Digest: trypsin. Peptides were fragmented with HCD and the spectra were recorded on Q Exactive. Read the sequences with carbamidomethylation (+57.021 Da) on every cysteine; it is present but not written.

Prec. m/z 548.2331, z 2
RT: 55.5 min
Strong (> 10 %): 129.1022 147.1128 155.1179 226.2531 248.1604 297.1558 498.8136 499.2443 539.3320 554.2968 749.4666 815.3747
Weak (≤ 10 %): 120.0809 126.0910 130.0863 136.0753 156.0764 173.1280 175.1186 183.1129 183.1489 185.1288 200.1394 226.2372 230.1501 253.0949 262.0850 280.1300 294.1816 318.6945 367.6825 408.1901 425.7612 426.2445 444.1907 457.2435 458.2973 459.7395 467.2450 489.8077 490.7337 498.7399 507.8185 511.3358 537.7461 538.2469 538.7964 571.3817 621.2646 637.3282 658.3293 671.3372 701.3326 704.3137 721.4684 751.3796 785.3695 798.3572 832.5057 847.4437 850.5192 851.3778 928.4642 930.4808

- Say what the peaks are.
  - y1, 147.1128
- y2, 294.1816
- y3, 457.2435
- y4, 554.2968
- y5, 701.3326
- y6, 815.3747
- y6^2, 408.1901
- y7, 928.4642
- y1-H2O, 129.1022
- y1-NH3, 130.0863
- y6-CH4SO, 751.3796
- b2-H3PO4, 183.1129
- b3-H3PO4, 297.1558
- b4-H3PO4, 444.1907
- b6-H3PO4, 704.3137
- b7-H3PO4, 851.3778
- a2, 253.0949
- parent-H3PO4^2, 499.2443
- F immonium, 120.0809
- Y immonium, 136.0753

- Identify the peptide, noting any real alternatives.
  S[Phospho]INM[Oxidation]PYFK
Confidence: 0.99